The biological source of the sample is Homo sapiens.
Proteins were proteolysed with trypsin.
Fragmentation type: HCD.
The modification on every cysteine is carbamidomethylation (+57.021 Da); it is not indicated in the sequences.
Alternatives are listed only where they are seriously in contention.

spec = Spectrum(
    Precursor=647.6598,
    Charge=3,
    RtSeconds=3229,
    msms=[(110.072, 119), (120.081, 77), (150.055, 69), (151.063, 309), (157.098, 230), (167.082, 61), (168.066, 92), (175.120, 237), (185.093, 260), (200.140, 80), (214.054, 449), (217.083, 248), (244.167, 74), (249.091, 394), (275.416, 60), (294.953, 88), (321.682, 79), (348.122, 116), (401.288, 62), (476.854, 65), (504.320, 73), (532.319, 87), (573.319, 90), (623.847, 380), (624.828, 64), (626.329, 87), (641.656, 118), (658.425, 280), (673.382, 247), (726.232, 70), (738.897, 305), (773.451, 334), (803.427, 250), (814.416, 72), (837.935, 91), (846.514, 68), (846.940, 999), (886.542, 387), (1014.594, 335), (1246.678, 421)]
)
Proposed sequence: TM(ox)SEMVTMQLDKELLR
Assignment confidence: 0.99
Runners-up: none in contention
Calculated mass: 1939.9417 Da
Mass error: +8.2 ppm
Intensity explained: 70%
Residues the ladder does not order: T1-M2, K12-E13
What each peak is:
- y1, 175.120
- y3, 401.288
- y5, 658.425
- y6, 773.451
- y7, 886.542
- y8, 1014.594
- y9(2+), 573.319
- y10, 1246.678
- y10(2+), 623.847
- y11(2+), 673.382
- y12(2+), 738.897
- y13(2+), 803.427
- y14(2+), 846.940
- b2, 249.091
- y14-H2O(2+), 837.935
- b2-CH4SO, 185.093
- precursor-H2O(3+), 641.656
- SE internal, 217.083
- SEM internal, 348.122